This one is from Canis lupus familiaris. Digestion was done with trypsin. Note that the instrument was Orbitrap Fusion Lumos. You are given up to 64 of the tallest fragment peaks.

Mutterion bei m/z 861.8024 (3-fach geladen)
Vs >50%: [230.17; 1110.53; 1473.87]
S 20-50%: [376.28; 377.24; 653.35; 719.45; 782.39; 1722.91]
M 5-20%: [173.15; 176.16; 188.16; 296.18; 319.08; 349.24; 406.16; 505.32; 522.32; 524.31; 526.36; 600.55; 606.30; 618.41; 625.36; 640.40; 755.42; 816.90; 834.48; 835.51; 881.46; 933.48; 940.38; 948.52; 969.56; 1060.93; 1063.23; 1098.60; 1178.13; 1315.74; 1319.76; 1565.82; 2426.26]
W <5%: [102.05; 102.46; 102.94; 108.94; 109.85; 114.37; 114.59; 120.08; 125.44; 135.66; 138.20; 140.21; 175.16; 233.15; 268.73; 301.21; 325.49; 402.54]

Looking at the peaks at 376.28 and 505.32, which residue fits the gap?
Delta = 129.04; match: glutamate (E) (residue mass 129.04).

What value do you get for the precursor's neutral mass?
The expression (m/z − 1.00728) × 3 evaluates to 2582.385 Da.

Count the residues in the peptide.
A total of 16 residues.

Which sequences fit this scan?
[TMT6plex]-FFEEVNDPAK[TMT6plex]NDTLEK[TMT6plex] (99%)

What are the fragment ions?
376.28: y1, 505.32: y2, 618.41: y3, 719.45: y4, 834.48: y5, 948.52: y6, 1473.87: y9, 377.24: b1, 524.31: b2, 653.35: b3, 782.39: b4, 881.46: b5, 1110.53: b7, 349.24: a1, 625.36: a3, 406.16: int. FEE, 526.36: int. PAK[TMT6plex], 640.40: int. PAK[TMT6plex]N, 755.42: int. PAK[TMT6plex]ND, 102.05: immonium E, 120.08: immonium F, 230.17: tag ion

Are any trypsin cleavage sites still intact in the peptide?
Missed cleavages: 1; C-terminal to K10.